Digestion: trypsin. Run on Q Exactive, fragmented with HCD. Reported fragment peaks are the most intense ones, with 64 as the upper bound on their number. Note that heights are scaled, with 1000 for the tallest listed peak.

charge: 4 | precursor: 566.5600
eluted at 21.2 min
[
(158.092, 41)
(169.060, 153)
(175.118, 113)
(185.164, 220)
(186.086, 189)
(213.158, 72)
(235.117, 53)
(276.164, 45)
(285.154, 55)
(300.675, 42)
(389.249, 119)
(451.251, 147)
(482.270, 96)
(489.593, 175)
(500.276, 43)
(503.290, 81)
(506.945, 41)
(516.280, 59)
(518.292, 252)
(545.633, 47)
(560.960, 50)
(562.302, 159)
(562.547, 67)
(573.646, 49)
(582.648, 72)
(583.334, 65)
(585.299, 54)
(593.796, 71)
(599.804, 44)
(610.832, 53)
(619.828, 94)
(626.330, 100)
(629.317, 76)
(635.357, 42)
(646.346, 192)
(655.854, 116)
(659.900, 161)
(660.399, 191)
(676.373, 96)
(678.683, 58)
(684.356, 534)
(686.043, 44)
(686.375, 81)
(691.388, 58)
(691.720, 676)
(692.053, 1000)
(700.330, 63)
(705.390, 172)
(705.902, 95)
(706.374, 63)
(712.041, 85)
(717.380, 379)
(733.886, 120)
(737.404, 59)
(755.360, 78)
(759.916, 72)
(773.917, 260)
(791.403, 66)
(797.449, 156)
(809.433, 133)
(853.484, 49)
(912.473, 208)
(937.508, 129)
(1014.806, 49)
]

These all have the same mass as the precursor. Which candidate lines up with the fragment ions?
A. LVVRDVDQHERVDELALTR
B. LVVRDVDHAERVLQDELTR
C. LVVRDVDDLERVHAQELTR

The answer is C. Number of matched b and y ions: 11 for A, 13 for B and 23 for C.

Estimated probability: 99%
Fragment matches:
* 175.12 = y1
* 276.16 = y2
* 389.25 = y3
* 518.29 = y4
* 646.35 = y5
* 717.38 = y6
* 619.83 = y10^2+
* 676.37 = y11^2+
* 451.25 = y11^3+
* 733.89 = y12^2+
* 489.59 = y12^3+
* 791.40 = y13^2+
* 560.96 = y14^3+
* 684.36 = y17^3+
* 213.16 = b2
* 797.45 = b7
* 912.47 = b8
* 655.85 = b11^2+
* 705.39 = b12^2+
* 773.92 = b13^2+
* 516.28 = b13^3+
* 809.43 = b14^2+
* 582.65 = b15^3+
* 158.09 = y1-17
* 500.28 = y4-18
* 629.32 = y5-17
* 610.83 = y10-18^2+
* 185.16 = a2
* 562.30 = parent-17^4+
* 562.55 = parent-17^4+ M+1